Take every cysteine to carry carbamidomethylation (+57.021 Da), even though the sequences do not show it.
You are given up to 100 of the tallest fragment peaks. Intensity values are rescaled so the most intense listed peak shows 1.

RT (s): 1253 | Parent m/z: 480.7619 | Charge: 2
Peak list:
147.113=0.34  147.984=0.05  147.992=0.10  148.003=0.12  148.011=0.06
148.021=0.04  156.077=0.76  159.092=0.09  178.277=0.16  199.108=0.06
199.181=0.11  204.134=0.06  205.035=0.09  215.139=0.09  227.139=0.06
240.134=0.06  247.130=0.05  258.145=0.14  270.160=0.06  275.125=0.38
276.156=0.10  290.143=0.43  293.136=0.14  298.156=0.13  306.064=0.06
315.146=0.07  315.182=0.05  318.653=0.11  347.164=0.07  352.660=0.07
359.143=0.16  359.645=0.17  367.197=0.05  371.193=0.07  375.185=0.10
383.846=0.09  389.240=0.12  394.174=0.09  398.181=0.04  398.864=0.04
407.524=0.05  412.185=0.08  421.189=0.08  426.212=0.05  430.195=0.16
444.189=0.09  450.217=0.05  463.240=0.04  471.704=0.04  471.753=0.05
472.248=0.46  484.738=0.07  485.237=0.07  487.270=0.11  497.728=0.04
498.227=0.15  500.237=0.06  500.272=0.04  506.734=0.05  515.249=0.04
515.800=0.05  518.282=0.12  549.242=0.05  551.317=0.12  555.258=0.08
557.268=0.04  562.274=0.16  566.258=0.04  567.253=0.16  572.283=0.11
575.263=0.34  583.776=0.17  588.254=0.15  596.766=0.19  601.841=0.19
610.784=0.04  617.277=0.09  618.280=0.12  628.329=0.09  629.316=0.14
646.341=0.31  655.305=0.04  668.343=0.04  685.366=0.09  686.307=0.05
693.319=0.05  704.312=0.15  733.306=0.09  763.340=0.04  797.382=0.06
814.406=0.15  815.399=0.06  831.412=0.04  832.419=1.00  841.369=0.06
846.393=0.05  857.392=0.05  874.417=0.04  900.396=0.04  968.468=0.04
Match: KWQELEK
Chance of being right: 99%
Could also be: -
Chemical formula: C44H69N11O13 | Bonds covered: 6 of 6 | Order taken from the database: none
Labelled peaks: 147.113 y1; 159.092 immonium W; 258.145 y2-H2O; 276.156 y2; 298.156 b2-NH3; 315.182 b2; 371.193 internal QEL; 389.240 y3; 426.212 b3-NH3; 444.189 internal WQE; 471.753 parent-H2O 2+; 472.248 parent-NH3 2+; 500.237 internal QELE; 500.272 y4-H2O; 518.282 y4; 555.258 b4-NH3; 557.268 internal WQEL; 572.283 b4; 628.329 y5-H2O; 629.316 y5-NH3; 646.341 y5; 668.343 b5-NH3; 685.366 b5; 797.382 b6-NH3; 814.406 b6; 815.399 y6-NH3; 832.419 y6

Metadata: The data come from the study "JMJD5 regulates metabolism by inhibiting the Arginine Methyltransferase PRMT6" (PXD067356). The study's record names Homo sapiens and Mus musculus. Conditions of this sample: genotype: JMJD5 wild type. Digestion enzyme: trypsin. Which instrument and fragmentation? Orbitrap Fusion Lumos and HCD.